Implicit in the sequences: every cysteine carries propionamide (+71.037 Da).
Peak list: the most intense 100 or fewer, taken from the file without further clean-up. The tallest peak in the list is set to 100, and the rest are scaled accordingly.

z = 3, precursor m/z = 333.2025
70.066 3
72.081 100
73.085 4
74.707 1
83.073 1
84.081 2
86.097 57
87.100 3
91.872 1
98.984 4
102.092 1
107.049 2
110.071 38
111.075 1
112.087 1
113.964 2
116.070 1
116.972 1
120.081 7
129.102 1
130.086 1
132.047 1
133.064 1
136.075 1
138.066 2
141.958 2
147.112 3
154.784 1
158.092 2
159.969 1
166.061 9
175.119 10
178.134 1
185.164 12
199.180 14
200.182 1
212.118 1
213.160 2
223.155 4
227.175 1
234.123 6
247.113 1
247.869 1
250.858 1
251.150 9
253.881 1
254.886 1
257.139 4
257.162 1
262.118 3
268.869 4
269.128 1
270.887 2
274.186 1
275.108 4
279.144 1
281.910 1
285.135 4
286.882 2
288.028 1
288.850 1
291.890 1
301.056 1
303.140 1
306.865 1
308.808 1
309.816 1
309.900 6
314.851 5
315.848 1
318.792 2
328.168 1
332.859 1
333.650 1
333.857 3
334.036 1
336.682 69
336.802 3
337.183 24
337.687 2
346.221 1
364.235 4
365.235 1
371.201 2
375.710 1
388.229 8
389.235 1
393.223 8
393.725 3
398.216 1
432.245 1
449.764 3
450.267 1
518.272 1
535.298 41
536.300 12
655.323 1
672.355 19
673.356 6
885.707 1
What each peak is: 175.119 y1 +R | 274.186 y2 +V | 388.229 y3 +N | 535.298 y4 +F | 672.355 y5 +H | 336.682 y5^2 | 393.223 y6^2 +I | 449.764 y7^2 +L | 213.160 b2 +VL | 158.092 y1-17 | 257.162 y2-17 | 371.201 y3-17 | 518.272 y4-17 | 655.323 y5-17 | 328.168 y5-17^2 | 185.164 a2 | 199.180 int. LI-28 | 223.155 int. IH-28 | 227.175 int. LI | 234.123 int. FN-28 | 251.150 int. IH | 257.139 int. HF-28 | 262.118 int. FN | 285.135 int. HF | 364.235 int. LIH | 398.216 int. IHF | 72.081 immonium V | 86.097 immonium L/I | 110.071 immonium H | 112.087 immonium R-17 | 120.081 immonium F | 73.085 immonium V iso1 | 87.100 immonium L/I iso1 | 111.075 immonium H iso1 | 200.182 int. LI-28 iso1 | 337.183 y5^2 iso1 | 337.687 y5^2 iso2 | 365.235 int. LIH iso1 | 389.235 y3 iso1 | 393.725 y6^2 iso1 | 450.267 y7^2 iso1 | 536.300 y4 iso1 | 673.356 y5 iso1
Ranked matches: {"VLIHFNVR": "confident"}
Formula: C47H76N14O10; Error: -1.2 ppm; Bond coverage: 7 of 7; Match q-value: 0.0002; Protein: Pleckstrin homology domain-containing family B member 1 (PLEKHB1, Q9UF11); Measured neutral mass: 996.586 Da; Order not fixed by the main ion series: none

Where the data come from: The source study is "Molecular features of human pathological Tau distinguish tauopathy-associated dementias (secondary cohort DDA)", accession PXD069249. Organism(s): Homo sapiens. Recorded for this sample: material: brain tissue, Brodmann area 39; extract: sarkosyl-insoluble fraction; clinical group: progressive supranuclear palsy. Digested with trypsin. Instrument: Q Exactive HF, HCD.